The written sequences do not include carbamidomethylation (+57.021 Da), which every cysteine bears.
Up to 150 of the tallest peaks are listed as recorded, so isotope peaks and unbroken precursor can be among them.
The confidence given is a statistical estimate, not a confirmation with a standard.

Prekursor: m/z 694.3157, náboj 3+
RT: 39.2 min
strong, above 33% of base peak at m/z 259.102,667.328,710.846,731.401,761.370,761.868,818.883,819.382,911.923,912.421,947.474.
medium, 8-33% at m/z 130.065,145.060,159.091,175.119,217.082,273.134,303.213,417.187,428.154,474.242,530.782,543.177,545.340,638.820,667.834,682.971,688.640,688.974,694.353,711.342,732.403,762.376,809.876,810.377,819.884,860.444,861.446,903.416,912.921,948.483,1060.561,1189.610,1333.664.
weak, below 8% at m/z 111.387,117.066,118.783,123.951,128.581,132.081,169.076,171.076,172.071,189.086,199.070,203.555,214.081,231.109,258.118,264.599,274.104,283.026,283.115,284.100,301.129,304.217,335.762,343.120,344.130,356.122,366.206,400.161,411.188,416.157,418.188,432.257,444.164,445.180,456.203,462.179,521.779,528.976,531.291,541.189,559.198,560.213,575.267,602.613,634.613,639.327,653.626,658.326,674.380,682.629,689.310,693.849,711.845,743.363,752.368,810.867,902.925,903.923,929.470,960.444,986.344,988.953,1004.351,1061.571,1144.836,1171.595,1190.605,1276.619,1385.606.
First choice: SGNWDTSGSELSEGELEKR 99%
Calculated mass: 2079.9345 Da; Precursor mass error: -4.4 ppm; Bonds covered: 17 of 18; Protein match: Pre-mRNA-processing factor 40 homolog A (PRPF40A, O75400); Observed mass: 2079.925 Da; Order not fixed by the main ion series: S1-G2
Matched peaks:
175.119 y1
303.213 y2
432.257 y3
545.340 y4
674.380 y5
731.401 y6
366.206 y6++
860.444 y7
947.474 y8
474.242 y8++
1060.561 y9
530.782 y9++
1189.610 y10
638.820 y11++
1333.664 y12
667.328 y12++
710.846 y13++
761.370 y14++
818.883 y15++
911.923 y16++
145.060 b2
259.102 b3
445.180 b4
560.213 b5
929.470 y8-H2O
521.779 y9-H2O++
1171.595 y10-H2O
658.326 y12-H2O++
752.368 y14-H2O++
809.876 y15-H2O++
902.925 y16-H2O++
903.416 y16-NH3++
428.154 b4-NH3
543.177 b5-NH3
1004.351 b10-NH3
117.066 a2
231.109 a3
417.187 a4
688.640 prec-NH3+++
171.076 internal TS-H2O
172.071 internal GN
189.086 internal TS
199.070 internal DT-H2O
217.082 internal DT
273.134 internal NW-CO
274.104 internal GSE
301.129 internal NW
416.157 internal NWD
159.091 W immonium
304.217 y2 iso1
418.188 a4 iso1
639.327 y11++ iso1
667.834 y12++ iso1
688.974 prec-NH3+++ iso1
689.310 prec-NH3+++ iso2
711.342 y13++ iso1
711.845 y13++ iso2
732.403 y6 iso1
761.868 y14++ iso1
762.376 y14++ iso2
810.377 y15-H2O++ iso1
819.382 y15++ iso1
819.884 y15++ iso2
861.446 y7 iso1
903.923 y16-NH3++ iso1
912.421 y16++ iso1
912.921 y16++ iso2
948.483 y8 iso1
1061.571 y9 iso1
1190.605 y10 iso1

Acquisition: Source species: Homo sapiens. Fragmentation = HCD.